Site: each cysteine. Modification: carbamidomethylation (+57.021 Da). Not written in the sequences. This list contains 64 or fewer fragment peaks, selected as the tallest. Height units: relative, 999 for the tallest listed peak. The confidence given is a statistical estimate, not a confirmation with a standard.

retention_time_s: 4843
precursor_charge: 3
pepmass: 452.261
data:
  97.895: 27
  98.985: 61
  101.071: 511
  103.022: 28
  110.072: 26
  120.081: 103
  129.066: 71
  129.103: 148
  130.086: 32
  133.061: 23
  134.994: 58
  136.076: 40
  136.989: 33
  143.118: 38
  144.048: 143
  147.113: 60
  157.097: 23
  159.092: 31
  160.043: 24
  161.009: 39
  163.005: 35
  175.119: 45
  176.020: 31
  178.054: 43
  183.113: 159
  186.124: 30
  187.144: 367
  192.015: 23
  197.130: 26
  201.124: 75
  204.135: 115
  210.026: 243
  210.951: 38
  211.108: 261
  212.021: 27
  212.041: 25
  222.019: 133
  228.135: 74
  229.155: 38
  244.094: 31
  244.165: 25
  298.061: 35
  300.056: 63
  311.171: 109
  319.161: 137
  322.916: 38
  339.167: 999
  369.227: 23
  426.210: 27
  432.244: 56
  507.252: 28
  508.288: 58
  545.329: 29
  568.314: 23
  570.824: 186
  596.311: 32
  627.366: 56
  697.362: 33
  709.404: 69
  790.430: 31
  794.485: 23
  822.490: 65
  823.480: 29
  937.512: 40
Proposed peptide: TIGRPDGILIN(+0.98)GK (confidence 50%); TLGRPDGILIN(+0.98)GK (confidence 50%)
The I/L forms fit the peaks equally well.
Marked peaks (best match): 147.113 y1, 204.135 y2, 319.161 y3, 432.244 y4, 545.329 y5, 570.824 y11²⁺, 627.366 y12²⁺, 697.362 b7, 129.103 y1-H2O, 130.086 y1-NH3, 186.124 y2-H2O, 197.130 b2-H2O, 508.288 b5-NH3, 187.144 a2, 244.165 a3, 426.210 int. GRPD

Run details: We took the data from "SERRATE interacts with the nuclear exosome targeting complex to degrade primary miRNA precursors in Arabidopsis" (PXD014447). The biological material was derived from Arabidopsis thaliana. Co-immunoprecipitation with tagged NEXT complex subunits (ZCCHC8A, ZCCHC8B, RBM7) and SERRATE from Arabidopsis flowers was used to identify interaction partners, compared with control IPs in wild-type Col-0. The study tests whether SERRATE recruits the nuclear exosome targeting complex to degrade primary miRNA precursors. Protease used: trypsin. Which instrument? Q Exactive.